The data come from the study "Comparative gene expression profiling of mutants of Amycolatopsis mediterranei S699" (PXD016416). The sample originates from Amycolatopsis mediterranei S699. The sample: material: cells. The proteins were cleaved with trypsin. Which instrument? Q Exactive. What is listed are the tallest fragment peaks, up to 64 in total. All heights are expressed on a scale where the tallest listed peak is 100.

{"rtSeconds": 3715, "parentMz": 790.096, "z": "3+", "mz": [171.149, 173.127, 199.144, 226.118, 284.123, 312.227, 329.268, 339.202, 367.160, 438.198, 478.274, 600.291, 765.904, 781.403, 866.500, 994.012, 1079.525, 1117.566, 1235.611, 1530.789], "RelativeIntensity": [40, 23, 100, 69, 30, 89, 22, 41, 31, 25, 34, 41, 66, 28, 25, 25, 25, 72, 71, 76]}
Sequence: VVLAPDATAPVVGVSVHYDVGFR 0.90
Protein: Peptidase M16 (RAM_05840, A0A9R0U6M0)
Protein's organism: Amycolatopsis mediterranei
Precursor neutral mass: 2367.266 Da
Residues whose order the peaks leave open: A4-A9, P10-V12, G13-V14, S15-D19, V20-R23
Marked peaks: a2 = 171.149, b2 = 199.144, internal APD = 284.123, b3 = 312.227, y4 = 478.274, y14++ = 765.904, y9 = 1079.525, y11 = 1235.611, y14 = 1530.789